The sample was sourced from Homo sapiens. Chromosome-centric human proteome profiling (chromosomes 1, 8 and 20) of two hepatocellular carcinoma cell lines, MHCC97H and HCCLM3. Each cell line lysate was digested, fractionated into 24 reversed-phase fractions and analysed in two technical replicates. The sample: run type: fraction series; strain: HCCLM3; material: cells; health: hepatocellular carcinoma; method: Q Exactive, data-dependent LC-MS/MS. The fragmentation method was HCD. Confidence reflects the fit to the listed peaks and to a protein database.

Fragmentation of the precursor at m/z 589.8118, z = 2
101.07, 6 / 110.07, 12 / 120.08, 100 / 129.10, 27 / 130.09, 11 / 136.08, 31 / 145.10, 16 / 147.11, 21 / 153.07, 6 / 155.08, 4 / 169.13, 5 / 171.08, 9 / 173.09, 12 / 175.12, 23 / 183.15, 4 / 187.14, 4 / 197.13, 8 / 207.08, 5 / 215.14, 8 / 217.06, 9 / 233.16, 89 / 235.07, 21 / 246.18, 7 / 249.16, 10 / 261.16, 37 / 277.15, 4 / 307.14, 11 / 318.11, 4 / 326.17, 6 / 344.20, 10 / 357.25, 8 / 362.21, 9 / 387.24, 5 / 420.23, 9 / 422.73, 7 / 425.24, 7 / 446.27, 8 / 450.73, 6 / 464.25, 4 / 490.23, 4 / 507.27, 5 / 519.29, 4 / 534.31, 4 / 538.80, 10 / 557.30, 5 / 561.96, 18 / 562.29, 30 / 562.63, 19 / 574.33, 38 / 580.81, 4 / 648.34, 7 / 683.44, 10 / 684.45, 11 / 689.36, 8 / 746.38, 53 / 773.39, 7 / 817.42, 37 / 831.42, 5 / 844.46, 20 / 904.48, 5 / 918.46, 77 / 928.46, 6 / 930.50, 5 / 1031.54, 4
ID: FLTAGDQGTLR
ID confidence: 0.99
Modifications: none; Error: -0.1 ppm; Intensity explained: 58%; Cleavages seen: 7 of 10; Taxon: Homo sapiens; Precursor neutral mass: 1177.609 Da
Ions assigned:
* 175.12 = y1
* 446.27 = y4
* 574.33 = y5
* 689.36 = y6
* 746.38 = y7
* 817.42 = y8
* 918.46 = y9
* 261.16 = b2
* 362.21 = b3
* 557.30 = y5-NH3
* 450.73 = y9-H2O++
* 507.27 = y10-H2O++
* 344.20 = b3-H2O
* 233.16 = a2
* 580.81 = prec-H2O++
* 145.10 = TA-CO internal
* 155.08 = TA-H2O internal
* 173.09 = TA internal
* 187.14 = LT-CO internal
* 197.13 = LT-H2O internal
* 215.14 = LT internal
* 101.07 = imm Q
* 120.08 = imm F